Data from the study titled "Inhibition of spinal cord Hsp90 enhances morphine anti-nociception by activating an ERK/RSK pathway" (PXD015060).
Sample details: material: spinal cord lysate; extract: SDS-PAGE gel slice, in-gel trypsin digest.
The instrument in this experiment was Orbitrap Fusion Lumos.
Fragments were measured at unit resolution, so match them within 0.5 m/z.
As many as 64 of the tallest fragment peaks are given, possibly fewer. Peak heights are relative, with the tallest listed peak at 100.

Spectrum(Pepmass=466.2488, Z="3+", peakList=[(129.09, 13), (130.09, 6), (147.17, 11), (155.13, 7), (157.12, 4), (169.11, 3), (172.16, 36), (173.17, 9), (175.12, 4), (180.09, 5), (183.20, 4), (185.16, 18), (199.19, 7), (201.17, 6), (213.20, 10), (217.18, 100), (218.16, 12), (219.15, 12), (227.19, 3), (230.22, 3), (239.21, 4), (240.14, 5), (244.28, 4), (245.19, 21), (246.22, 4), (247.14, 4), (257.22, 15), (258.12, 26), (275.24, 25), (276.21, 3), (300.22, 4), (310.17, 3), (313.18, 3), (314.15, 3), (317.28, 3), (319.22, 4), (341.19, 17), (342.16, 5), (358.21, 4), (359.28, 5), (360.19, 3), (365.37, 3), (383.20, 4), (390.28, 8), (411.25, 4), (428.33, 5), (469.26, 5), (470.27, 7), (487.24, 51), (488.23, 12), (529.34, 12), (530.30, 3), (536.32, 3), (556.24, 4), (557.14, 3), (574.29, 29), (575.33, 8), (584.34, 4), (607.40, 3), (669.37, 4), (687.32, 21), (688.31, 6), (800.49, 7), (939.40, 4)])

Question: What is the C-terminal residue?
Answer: K, lysine.

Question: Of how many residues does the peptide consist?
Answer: It has 12 residues.

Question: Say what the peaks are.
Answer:
y_1	147.17
b_2	258.12
b_4	487.24
b_5	584.34
y_7-98^2	358.21
b_2-18	240.14
b_4-18	469.26
b_4-17	470.27
a_1 or y_1-18	129.09
b_6^2 or b_3-18	341.19
b_4+i	488.23

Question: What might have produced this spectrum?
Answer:
1. RTTKPPPPPPT[Phospho]K (very likely, 95%)

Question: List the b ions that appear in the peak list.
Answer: b2, b4 and b5.

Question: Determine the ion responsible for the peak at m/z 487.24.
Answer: The identity of the m/z 487.24 peak is b_4: the first 4 residues (RTTK), charge 1+.